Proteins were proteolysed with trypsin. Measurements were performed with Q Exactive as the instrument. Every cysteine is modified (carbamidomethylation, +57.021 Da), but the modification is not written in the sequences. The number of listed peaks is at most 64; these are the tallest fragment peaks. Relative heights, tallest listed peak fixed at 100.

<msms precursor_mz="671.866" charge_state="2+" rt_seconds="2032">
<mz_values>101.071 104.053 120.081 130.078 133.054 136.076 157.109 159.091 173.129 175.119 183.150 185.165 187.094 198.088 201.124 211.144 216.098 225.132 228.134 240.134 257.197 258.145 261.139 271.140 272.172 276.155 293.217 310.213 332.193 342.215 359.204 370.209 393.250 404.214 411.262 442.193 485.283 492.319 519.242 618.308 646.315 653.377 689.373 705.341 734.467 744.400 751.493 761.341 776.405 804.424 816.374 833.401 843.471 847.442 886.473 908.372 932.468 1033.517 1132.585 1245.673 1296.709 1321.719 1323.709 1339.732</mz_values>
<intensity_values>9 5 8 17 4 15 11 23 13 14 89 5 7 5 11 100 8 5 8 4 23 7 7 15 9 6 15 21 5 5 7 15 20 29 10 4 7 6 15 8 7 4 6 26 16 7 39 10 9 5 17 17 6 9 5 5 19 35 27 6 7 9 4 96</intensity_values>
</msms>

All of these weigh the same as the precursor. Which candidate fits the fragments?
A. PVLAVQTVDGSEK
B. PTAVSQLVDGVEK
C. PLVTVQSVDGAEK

Answer: C, PLVTVQSVDGAEK.

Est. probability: 99%
Peak annotations: 101.071 = imm. Q, 173.129 = VT-CO internal, 183.150 = a2, 198.088 = QS-H2O internal, 201.124 = VT internal, 211.144 = b2, 216.098 = QS internal, 228.134 = VQ internal, 258.145 = y2-H2O, 276.155 = y2, 310.213 = b3, 393.250 = b4-H2O, 404.214 = y4, 411.262 = b4, 492.319 = b5-H2O, 519.242 = y5, 618.308 = y6, 705.341 = y7, 816.374 = y8-NH3, 833.401 = y8, 932.468 = y9, 1033.517 = y10, 1132.585 = y11, 1245.673 = y12